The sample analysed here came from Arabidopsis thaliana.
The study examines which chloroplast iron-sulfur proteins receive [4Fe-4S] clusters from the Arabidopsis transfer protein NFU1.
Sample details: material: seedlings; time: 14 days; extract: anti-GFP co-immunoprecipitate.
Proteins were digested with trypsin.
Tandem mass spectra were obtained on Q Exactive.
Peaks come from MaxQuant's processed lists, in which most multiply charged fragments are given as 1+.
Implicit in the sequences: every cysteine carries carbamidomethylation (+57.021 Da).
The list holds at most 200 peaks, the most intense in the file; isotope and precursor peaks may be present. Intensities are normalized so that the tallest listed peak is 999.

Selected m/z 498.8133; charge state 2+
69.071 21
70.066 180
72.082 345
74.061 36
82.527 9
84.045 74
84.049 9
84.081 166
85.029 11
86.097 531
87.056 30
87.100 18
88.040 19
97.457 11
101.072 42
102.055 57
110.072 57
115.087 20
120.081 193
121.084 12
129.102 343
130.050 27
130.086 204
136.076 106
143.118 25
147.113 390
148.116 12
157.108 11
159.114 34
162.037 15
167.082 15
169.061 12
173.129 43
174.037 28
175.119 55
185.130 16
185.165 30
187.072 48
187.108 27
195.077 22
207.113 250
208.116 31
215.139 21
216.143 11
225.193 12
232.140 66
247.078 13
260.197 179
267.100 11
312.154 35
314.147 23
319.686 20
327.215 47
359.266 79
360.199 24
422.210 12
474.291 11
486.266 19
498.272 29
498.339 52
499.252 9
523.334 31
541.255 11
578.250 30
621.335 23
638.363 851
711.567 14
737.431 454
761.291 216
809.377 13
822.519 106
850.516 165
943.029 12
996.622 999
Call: RAVPVDVIK (prob. 99%)
Formula: C45H81N13O12
Calculated monoisotopic mass: 995.6128 Da
Share of listed intensity explained: 72%
Precursor neutral mass: 995.612 Da
Residues whose order the peaks leave open: R1-V3, P4-V5
Peak labels:
  70.066 imm P
  72.082 imm V
  84.081 imm K-NH3
  86.097 imm L/I
  87.100 imm L/I+i
  88.040 imm D
  129.102 y1-H2O
  130.086 y1-NH3
  147.113 y1
  148.116 y1+i
  260.197 y2
  312.154 PVD internal
  319.686 b6^2
  327.215 b3
  359.266 y3
  474.291 y4
  523.334 b5
  621.335 b6-NH3
  638.363 b6
  737.431 b7
  822.519 a8
  850.516 b8
  996.622 parent